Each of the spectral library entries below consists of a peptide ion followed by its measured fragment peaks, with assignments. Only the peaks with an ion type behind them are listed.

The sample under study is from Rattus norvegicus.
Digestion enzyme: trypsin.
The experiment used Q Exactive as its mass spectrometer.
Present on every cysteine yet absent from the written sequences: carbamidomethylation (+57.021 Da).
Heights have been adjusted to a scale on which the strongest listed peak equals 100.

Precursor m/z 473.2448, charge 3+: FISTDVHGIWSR
<pre>
- 120.081 100 imm F
- 159.092 9 imm W
- 175.120 18 y1
- 195.088 5 internal HG
- 201.124 5 internal IS
- 233.165 50 a2
- 237.134 5 internal VH
- 261.159 6 b2
- 378.204 17 y6 2+
- 448.228 9 y3
- 485.250 4 y8 2+
- 561.318 6 y4
- 579.284 6 y10 2+
- 618.335 58 y5
- 755.398 37 y6
- 854.452 5 y7
- 969.493 7 y8
</pre>
Assignment confidence: secure

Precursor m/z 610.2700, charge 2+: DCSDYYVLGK
<pre>
- 129.103 100 y1-H2O
- 130.087 43 y1-NH3
- 136.075 89 imm Y
- 147.113 72 y1
- 204.135 91 y2
- 248.069 36 a2
- 276.064 41 b2
- 317.217 93 y3
- 366.132 44 internal SDY
- 416.288 35 y4
- 529.193 35 internal SDYY
- 579.342 28 y5
- 742.421 21 y6
- 944.455 45 y8
</pre>
Assignment confidence: probable